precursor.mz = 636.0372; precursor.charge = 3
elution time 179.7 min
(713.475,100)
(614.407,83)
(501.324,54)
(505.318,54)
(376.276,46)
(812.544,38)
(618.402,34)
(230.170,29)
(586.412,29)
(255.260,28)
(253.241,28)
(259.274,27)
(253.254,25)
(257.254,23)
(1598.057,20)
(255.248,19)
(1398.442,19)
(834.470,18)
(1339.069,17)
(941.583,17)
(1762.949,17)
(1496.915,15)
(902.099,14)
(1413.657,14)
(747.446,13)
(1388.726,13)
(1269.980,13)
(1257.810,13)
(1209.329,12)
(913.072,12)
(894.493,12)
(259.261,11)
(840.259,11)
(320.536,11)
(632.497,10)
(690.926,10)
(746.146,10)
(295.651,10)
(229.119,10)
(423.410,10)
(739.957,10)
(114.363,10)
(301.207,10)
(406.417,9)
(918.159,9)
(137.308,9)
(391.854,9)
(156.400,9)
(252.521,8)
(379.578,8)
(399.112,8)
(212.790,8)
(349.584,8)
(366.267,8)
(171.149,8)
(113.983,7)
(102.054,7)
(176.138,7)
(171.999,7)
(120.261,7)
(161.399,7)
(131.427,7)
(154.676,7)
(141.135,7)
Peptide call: (+229.16)-AISIVVEMSELEK(+229.16)
Match confidence: 99%
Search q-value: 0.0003
Source protein: Vitellogenin (MGAL_10B083961, A0A8B6F3S5)
Residues: 1614-1626
Organism: Mytilus galloprovincialis
Measured neutral mass: 1905.090 Da
Order not shown by the fragments: I2-S3
Peaks accounted for:
(713.475,100) [b5]
(614.407,83) [b4]
(501.324,54) [b3]
(505.318,54) [y2]
(376.276,46) [y1]
(812.544,38) [b6]
(618.402,34) [y3]
(230.170,29) [intact tag]
(586.412,29) [a4]
(255.260,28) [?]
(253.241,28) [?]
(259.274,27) [?]
(253.254,25) [?]
(257.254,23) [?]
(1598.057,20) [?]
(255.248,19) [?]
(1398.442,19) [?]
(834.470,18) [y5]
(1339.069,17) [?]
(941.583,17) [b7]
(1762.949,17) [?]
(1496.915,15) [?]
(902.099,14) [?]
(1413.657,14) [?]
(747.446,13) [y4]
(1388.726,13) [?]
(1269.980,13) [?]
(1257.810,13) [?]
(1209.329,12) [?]
(913.072,12) [?]
(894.493,12) [?]
(259.261,11) [?]
(840.259,11) [?]
(320.536,11) [?]
(632.497,10) [?]
(690.926,10) [?]
(746.146,10) [?]
(295.651,10) [?]
(229.119,10) [int VE]
(423.410,10) [?]
(739.957,10) [?]
(114.363,10) [?]
(301.207,10) [b1]
(406.417,9) [?]
(918.159,9) [?]
(137.308,9) [?]
(391.854,9) [?]
(156.400,9) [?]
(252.521,8) [?]
(379.578,8) [?]
(399.112,8) [?]
(212.790,8) [?]
(349.584,8) [?]
(366.267,8) [?]
(171.149,8) [?]
(113.983,7) [?]
(102.054,7) [immonium E]
(176.138,7) [?]
(171.999,7) [?]
(120.261,7) [?]
(161.399,7) [?]
(131.427,7) [?]
(154.676,7) [?]
(141.135,7) [?]

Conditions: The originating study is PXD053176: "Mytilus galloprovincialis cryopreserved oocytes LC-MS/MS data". The sample derives from Mytilus galloprovincialis. Conditions of this sample: material: oocytes; multiplexed conditions: seawater control, DMSO 1.5 M, ethylene glycol 1.5 M, each cryoprotectant with flash freezing or monitored slow freezing; fraction: 4. The digest was prepared with trypsin. Acquisition was done on LTQ Orbitrap Elite.